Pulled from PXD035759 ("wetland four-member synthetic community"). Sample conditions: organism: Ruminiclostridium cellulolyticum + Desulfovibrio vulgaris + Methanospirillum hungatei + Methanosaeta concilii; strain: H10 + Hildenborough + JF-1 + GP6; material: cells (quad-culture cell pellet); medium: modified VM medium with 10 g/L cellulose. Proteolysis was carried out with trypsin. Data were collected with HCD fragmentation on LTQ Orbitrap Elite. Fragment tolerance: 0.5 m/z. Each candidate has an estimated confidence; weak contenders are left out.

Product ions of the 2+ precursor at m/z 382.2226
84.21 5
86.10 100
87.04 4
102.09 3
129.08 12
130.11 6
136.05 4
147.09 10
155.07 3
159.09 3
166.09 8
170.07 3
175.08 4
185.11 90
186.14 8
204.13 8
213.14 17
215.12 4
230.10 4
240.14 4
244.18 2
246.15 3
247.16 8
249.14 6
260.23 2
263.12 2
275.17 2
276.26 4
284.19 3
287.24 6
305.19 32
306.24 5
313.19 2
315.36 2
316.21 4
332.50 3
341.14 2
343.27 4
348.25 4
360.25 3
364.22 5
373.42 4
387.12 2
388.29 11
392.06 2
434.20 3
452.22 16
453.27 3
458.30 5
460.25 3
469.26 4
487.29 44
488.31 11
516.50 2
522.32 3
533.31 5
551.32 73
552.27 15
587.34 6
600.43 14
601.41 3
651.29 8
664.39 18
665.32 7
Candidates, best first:
- VIVM(+15.99)TGK	confident
Modifications: oxidation on M4
Elemental formula: C33H62N8O10S
Calculated mass: 762.4310 Da
Error: -0.4 ppm
Explained intensity: 62%
Cleavages seen: 6 of 6
Source protein: Iron-containing alcohol dehydrogenase (Ccel_0894, B8I8N3)
Protein's organism: Ruminiclostridium cellulolyticum
Order not shown by the fragments: none
Identified fragments: 86.10 (L/I immonium), 129.08 (y1-H2O), 147.09 (y1), 185.11 (a2), 204.13 (y2), 213.14 (b2), 284.19 (a3), 305.19 (y3), 434.20 (y4-H2O), 452.22 (y4), 453.27 (y4 M+1), 533.31 (y5-H2O), 551.32 (y5), 552.27 (y5 M+1), 664.39 (y6), 665.32 (y6 M+1)